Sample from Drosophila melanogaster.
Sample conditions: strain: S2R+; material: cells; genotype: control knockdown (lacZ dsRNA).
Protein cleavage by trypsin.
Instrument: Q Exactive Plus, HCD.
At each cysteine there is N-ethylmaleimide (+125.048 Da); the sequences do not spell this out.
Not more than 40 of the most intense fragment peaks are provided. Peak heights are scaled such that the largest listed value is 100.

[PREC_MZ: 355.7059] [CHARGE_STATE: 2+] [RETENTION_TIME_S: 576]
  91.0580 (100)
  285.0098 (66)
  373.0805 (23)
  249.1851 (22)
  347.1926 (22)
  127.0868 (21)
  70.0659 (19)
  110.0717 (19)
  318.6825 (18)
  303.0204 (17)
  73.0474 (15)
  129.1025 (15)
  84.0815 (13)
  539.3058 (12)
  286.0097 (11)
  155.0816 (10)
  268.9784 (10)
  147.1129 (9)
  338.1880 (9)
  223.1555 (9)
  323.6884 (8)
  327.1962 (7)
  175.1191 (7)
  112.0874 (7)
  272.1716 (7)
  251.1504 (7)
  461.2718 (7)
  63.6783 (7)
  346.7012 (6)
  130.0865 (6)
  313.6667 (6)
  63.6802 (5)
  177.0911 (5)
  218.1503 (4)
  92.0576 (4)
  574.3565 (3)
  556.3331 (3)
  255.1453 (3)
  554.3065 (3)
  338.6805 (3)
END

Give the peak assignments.
imm. P 70.0659, imm. R-NH3 112.0874, a2 127.0868, b2 155.0816, y1 175.1191, y2-NH3 255.1453, y2 272.1716, y6-NH3++ 318.6825, y6++ 327.1962, precursor-H2O++ 346.7012, precursor-NH3++ 347.1926, y5-NH3 539.3058, y5 556.3331

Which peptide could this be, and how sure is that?
GPGARPR
Conf.: confident, 98%
Lower-ranked matches: nothing close

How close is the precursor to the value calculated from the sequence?
The deviation from the calculated m/z of 355.7065 is -1.6 ppm.

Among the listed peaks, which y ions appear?
y1, y2, y5 and y6.

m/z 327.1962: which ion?
The ion at m/z 327.1962 is y6++, corresponding to the last 6 residues (PGARPR), charge 2+.